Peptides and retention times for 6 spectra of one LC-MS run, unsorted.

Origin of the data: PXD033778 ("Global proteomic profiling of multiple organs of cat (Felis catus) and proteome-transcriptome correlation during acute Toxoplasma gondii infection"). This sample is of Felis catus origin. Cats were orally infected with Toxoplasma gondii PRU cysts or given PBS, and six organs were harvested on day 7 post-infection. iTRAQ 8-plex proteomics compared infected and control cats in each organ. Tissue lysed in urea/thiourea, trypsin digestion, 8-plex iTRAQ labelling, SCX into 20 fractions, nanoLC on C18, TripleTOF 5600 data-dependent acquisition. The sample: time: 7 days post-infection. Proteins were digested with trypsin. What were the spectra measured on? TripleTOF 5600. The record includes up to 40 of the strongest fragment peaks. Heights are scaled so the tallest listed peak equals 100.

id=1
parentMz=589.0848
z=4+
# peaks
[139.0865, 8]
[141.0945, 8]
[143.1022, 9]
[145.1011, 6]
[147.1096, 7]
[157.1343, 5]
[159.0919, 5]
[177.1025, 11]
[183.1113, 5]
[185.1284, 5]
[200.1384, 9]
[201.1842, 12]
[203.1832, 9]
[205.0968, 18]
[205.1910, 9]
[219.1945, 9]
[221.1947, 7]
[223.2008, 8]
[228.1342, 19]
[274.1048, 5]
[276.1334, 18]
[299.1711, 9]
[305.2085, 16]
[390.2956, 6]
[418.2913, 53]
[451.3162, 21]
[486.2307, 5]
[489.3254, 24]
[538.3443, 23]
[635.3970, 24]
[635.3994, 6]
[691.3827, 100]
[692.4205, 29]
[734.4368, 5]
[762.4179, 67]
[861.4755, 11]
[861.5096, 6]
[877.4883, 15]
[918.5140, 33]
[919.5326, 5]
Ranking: {"(itraq8)-IASDAVGFALNLGQGPSK(itraq8)": 0.99}
Fragment assignments:
  185.1284 int AL
  205.0968 int GF
  276.1334 int GFA
  305.2085 intact tag
  390.2956 a_1+
  418.2913 b_1+
  451.3162 y_1+
  489.3254 b_2+
  538.3443 y_2+
  635.3994 y_3+
  691.3827 b_4+
  692.4205 y_4+
  762.4179 b_5+
  861.5096 b_6+
  877.4883 y_6+
  918.5140 b_7+
Retention time: 48.8 min

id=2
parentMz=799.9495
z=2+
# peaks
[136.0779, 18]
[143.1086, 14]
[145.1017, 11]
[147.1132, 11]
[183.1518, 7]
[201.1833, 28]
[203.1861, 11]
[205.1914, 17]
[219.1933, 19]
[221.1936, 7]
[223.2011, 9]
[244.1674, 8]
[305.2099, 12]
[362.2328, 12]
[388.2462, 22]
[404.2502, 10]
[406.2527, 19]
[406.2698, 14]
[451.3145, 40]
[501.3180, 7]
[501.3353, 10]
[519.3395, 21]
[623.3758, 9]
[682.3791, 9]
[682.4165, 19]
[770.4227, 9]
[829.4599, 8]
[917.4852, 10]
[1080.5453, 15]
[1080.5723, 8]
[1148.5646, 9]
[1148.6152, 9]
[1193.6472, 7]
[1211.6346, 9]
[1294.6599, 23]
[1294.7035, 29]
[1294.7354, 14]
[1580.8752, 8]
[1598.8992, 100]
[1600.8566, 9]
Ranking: {"(itraq8)-TIYFFGDK(itraq8)": 0.99}
Fragment assignments:
  136.0779 imm(Y)
  305.2099 intact tag
  406.2527 b_1+
  451.3145 y_1+
  501.3353 b_2-H2O+
  519.3395 b_2+
  623.3758 y_3+
  682.4165 b_3+
  770.4227 y_4+
  829.4599 b_4+
  917.4852 y_5+
  1080.5723 y_6+
  1148.6152 b_7+
  1193.6472 y_7+
  1598.8992 precursor+
Retention time: 37.3 min

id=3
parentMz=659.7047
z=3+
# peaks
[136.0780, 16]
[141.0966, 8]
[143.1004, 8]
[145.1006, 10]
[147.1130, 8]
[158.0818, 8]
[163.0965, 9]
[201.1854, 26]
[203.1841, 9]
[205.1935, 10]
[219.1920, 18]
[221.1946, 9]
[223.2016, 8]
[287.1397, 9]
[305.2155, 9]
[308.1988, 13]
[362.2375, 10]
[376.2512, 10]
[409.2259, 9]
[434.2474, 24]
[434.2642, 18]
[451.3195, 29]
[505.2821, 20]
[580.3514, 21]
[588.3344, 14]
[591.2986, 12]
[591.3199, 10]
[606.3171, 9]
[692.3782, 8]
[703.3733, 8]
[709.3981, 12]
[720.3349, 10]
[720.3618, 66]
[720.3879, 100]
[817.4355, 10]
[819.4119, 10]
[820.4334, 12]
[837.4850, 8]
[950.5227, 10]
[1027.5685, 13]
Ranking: {"(itraq8)-EATNPPIIQEEK(itraq8)": 0.99}
Fragment assignments:
  434.2474 b_1+
  451.3195 y_1+
  580.3514 y_2+
  588.3344 b_3-H2O+
  692.3782 y_3-NH3+
  709.3981 y_3+
  720.3879 b_4+
  817.4355 b_5+
  820.4334 y_4-NH3+
  1027.5685 b_7+
Retention time: 23.9 min

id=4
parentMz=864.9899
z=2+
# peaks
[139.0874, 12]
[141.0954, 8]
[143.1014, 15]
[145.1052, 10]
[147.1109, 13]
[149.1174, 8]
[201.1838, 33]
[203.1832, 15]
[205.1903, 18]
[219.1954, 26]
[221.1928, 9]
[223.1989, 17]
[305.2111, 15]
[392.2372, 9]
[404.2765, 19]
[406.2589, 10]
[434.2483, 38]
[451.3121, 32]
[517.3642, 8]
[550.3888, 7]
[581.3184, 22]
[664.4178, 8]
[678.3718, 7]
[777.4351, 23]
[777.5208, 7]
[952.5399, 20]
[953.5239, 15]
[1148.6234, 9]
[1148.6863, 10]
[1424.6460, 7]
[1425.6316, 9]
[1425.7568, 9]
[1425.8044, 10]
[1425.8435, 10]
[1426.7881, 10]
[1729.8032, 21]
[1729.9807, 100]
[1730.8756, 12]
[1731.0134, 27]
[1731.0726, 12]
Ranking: {"(itraq8)-EFPVPEQFK(itraq8)": 0.98}
Fragment assignments:
  305.2111 intact tag
  406.2589 a_1+
  434.2483 b_1+
  451.3121 y_1+
  581.3184 b_2+
  678.3718 b_3+
  777.4351 b_4+
  952.5399 y_5+
Retention time: 33.9 min

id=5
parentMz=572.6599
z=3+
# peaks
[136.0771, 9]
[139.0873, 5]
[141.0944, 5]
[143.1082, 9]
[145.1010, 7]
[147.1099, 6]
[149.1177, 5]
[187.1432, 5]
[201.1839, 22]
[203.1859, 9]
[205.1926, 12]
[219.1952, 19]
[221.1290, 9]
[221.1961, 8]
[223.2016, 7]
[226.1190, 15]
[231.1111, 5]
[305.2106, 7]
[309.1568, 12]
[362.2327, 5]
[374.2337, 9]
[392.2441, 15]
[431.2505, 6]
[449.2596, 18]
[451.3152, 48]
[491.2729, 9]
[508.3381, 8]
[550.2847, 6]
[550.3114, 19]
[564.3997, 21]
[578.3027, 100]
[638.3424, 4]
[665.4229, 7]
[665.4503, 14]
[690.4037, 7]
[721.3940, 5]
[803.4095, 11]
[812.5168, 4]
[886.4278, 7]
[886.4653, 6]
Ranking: {"(itraq8)-SGEPQTFTLK(itraq8)": 0.99}
Fragment assignments:
  226.1190 int PQ
  305.2106 intact tag
  392.2441 b_1+
  431.2505 b_2-H2O+
  449.2596 b_2+
  451.3152 y_1+
  550.3114 a_3+
  564.3997 y_2+
  578.3027 b_3+
  665.4503 y_3+
  803.4095 b_5+
  812.5168 y_4+
  886.4653 b_6-H2O+
Retention time: 26.4 min

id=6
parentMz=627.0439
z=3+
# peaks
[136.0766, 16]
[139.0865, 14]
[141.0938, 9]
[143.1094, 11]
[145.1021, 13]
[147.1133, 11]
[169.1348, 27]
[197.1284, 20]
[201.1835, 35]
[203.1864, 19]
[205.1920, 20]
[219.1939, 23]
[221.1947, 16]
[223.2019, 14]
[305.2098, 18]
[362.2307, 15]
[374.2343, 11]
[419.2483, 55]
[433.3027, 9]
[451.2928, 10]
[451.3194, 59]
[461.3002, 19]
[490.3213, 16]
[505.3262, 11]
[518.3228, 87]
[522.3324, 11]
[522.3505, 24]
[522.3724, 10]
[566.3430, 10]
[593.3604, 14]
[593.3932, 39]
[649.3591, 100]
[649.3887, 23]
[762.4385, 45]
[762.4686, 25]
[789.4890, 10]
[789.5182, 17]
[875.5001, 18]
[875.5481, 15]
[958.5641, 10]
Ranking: {"(itraq8)-NVMILTNPVAAK(itraq8)": 0.99}
Fragment assignments:
  169.1348 int PV-CO
  197.1284 int PV
  305.2098 intact tag
  419.2483 b_1+
  451.3194 y_1+
  490.3213 a_2+
  505.3262 y_2-NH3+
  518.3228 b_2+
  522.3505 y_2+
  593.3932 y_3+
  649.3591 b_3+
  762.4385 b_4+
  789.5182 y_5+
  875.5481 b_5+
  958.5641 b_6-H2O+
Retention time: 33.6 min